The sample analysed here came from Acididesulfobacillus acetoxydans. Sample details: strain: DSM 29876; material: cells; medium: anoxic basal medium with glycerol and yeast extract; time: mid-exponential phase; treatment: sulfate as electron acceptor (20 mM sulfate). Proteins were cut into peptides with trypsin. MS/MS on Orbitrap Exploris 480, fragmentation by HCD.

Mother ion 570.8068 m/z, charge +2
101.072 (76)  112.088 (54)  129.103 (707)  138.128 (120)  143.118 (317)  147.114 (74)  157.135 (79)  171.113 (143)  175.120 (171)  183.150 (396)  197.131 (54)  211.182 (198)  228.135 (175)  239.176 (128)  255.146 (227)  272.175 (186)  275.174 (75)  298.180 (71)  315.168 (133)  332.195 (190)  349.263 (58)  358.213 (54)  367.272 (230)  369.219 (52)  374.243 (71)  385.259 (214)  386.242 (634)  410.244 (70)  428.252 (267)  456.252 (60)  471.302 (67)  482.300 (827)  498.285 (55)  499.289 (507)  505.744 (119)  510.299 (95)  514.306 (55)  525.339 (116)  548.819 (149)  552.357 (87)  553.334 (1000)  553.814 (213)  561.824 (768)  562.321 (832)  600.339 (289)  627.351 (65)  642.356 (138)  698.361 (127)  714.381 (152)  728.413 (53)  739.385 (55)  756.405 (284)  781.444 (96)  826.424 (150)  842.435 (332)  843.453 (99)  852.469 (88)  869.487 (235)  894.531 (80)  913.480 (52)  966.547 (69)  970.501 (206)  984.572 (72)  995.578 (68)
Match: GLGAGANPEVGAK (confidence 0.90)
PTMs: none | Calculated mass: 1139.5935 Da | Precursor error: +4.9 ppm | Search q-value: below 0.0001 | Observed mass: 1139.599 Da | Stretches of unproven order: G1-L2, G5-A6, P8-E9, G11-A12
Peak labels:
m/z 129.103: y_1-H2O
m/z 143.118: a_2
m/z 147.114: y_1
m/z 171.113: b_2
m/z 228.135: b_3
m/z 275.174: y_3
m/z 374.243: y_4
m/z 600.339: y_6
m/z 714.381: y_7
m/z 842.435: y_9
m/z 913.480: y_10
m/z 970.501: y_11